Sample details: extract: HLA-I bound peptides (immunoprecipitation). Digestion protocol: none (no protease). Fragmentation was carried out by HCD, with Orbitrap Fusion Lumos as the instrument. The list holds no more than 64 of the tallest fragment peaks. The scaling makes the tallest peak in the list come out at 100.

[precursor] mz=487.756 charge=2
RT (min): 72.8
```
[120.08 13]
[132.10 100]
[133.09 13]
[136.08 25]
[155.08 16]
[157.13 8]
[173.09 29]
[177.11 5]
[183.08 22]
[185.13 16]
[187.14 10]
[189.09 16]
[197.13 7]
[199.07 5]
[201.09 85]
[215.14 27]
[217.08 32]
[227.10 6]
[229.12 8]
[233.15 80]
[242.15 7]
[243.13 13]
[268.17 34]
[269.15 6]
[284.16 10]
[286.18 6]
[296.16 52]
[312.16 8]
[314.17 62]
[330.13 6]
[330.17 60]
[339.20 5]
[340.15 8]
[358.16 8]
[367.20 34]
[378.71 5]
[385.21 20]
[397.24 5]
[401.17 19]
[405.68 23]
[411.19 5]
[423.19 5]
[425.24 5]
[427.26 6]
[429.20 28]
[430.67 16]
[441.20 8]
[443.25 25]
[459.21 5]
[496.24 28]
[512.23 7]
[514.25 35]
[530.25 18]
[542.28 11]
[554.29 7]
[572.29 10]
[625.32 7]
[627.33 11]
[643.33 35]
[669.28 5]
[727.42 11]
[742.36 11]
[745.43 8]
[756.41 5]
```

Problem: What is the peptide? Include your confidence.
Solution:
1. EAIAELDTL, 0.99

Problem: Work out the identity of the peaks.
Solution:
* 132.10 = y1
* 233.15 = y2
* 201.09 = b2
* 314.17 = b3
* 385.21 = b4
* 514.25 = b5
* 627.33 = b6
* 742.36 = b7
* 215.14 = y2-H2O
* 330.17 = y3-H2O
* 443.25 = y4-H2O
* 572.29 = y5-H2O
* 643.33 = y6-H2O
* 756.41 = y7-H2O
* 183.08 = b2-H2O
* 296.16 = b3-H2O
* 367.20 = b4-H2O
* 496.24 = b5-H2O
* 173.09 = a2
* 286.18 = a3
* 157.13 = internal-AI-CO
* 185.13 = internal-AI
* 189.09 = internal-DT-CO
* 199.07 = internal-DT-H2O
* 217.08 = internal-DT
* 229.12 = internal-LD
* 243.13 = internal-EL
* 340.15 = internal-ELD-H2O
* 358.16 = internal-ELD
* 427.26 = internal-IAEL
* 429.20 = internal-AELD
* 459.21 = internal-ELDT

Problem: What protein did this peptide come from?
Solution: 14-3-3 protein beta/alpha (YWHAB, P31946), residues 200 to 208; the same sequence is also encoded elsewhere (other genes: 2).

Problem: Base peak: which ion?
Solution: The ion at m/z 132.10 is y1, corresponding to the last residue (L), charge 1+.